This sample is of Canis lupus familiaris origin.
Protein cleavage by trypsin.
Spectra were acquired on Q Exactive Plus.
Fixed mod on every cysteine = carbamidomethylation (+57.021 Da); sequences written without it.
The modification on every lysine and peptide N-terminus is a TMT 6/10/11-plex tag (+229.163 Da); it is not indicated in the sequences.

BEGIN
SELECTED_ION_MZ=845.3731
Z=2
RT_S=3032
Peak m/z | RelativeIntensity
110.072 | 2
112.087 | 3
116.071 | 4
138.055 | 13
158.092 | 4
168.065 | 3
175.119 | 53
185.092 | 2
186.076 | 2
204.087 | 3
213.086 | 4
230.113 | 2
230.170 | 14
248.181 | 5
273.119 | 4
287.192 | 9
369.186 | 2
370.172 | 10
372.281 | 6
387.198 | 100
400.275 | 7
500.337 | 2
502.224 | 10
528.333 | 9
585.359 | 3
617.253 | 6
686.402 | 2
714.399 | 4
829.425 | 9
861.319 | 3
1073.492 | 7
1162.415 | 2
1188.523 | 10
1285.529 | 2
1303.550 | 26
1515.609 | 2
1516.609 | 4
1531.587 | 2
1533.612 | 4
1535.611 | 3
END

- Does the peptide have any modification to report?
  No reportable modification.

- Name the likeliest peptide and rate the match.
  GLQGEDEDDDPDR
Conf.: almost certain, 99%
Other candidates: none found

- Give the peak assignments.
  y1 at 175.119 | y3 at 387.198 | y4 at 502.224 | y5 at 617.253 | y7 at 861.319 | y10 at 1162.415 | b1 at 287.192 | b2 at 400.275 | b3 at 528.333 | b4 at 585.359 | b5 at 714.399 | b6 at 829.425 | b8 at 1073.492 | b9 at 1188.523 | b10 at 1303.550 | y1-17 at 158.092 | y2-17 at 273.119 | y3-18 at 369.186 | y3-17 at 370.172 | b10-18 at 1285.529 | a2 at 372.281 | a3 at 500.337 | a5 at 686.402 | int DP-28 at 185.092 | int DP at 213.086 | immonium R-17 at 112.087 | intact tag at 230.170

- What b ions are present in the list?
  b1, b2, b3, b4, b5, b6, b8, b9 and b10.